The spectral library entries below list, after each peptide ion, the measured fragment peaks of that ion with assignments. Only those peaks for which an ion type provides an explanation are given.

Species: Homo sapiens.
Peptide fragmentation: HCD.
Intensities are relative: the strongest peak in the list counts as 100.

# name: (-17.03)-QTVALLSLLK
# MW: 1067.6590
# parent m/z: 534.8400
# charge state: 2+
129.10	10.80 = y1-H2O,
130.09	7.49 = y1-NH3,
143.12	4.73 = int VA-CO,
147.11	19.02 = y1,
157.13	7.42 = int AL-CO,
171.11	5.22 = int VA,
173.13	5.13 = int TV-CO,
185.09	3.05 = a2,
185.13	4.41 = int AL,
195.08	4.08 = b2-H2O,
199.18	4.40 = int LL-CO,
201.12	8.37 = int TV,
213.09	2.58 = b2,
227.18	4.61 = int LL,
242.19	3.66 = y2-H2O,
260.20	24.85 = y2,
284.16	9.68 = a3,
294.15	52.49 = b3-H2O,
296.20	17.99 = int LLS-H2O,
312.16	61.13 = b3,
314.21	15.43 = int LLS,
355.20	15.43 = a4,
365.18	2.52 = b4-H2O,
373.28	10.28 = y3,
383.19	88.77 = b4,
385.25	3.83 = int TVAL,
427.29	6.13 = int LLSL,
460.31	53.76 = y4,
468.28	2.60 = a5,
496.28	19.29 = b5,
555.39	3.17 = y5-H2O,
573.40	100.00 = y5,
609.36	1.49 = b6,
678.39	1.43 = b7-H2O,
686.48	59.72 = y6,
757.52	51.61 = y7,
856.59	3.38 = y8
//
ID confidence: secure